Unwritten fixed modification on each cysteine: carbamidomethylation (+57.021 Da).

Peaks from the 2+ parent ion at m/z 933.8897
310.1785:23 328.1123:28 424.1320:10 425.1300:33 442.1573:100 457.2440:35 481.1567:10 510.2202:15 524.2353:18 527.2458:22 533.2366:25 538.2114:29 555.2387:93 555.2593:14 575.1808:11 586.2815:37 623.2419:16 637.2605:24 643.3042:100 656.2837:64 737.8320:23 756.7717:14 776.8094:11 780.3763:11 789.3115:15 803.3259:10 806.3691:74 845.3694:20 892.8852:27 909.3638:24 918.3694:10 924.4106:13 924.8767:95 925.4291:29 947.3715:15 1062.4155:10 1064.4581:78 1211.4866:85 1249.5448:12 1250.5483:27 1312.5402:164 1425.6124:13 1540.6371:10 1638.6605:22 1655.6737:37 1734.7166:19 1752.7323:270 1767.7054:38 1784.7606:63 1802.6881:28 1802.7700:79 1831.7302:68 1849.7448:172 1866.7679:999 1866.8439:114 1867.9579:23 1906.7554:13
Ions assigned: 1866.7679 -> parent, 1752.7323 -> y14, 1312.5402 -> y10, 643.3042 -> y5, 442.1573 -> b4, 924.8767 -> parent-H2O^2, 555.2387 -> b5, 1211.4866 -> y9, 1064.4581 -> y8, 806.3691 -> y6, 656.2837 -> b6, 1655.6737 -> y13, 586.2815 -> y4, 457.2440 -> y3, 425.1300 -> b4-NH3, 538.2114 -> b5-NH3, 328.1123 -> internal PDD, 310.1785 -> y2, 527.2458 -> a5, 1638.6605 -> y13-NH3, 1734.7166 -> y14-H2O, 1425.6124 -> y11, 1540.6371 -> y12, 803.3259 -> b7
Interpretation: NPDDITM(+15.99)EEYGEFYK (prob. 99%)
PTMs: oxidation on M7 | Molecular formula: C82H115N17O31S | Calculated mass: 1865.7666 Da | Precursor error: -0.9 ppm | Explained intensity: 71% | Bond coverage: 12 of 14 | Neutral mass: 1865.765 Da | Order taken from the database: Y14-K15

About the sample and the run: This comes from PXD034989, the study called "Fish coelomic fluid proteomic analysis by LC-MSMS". The protease used was trypsin. The spectra were recorded on timsTOF Pro.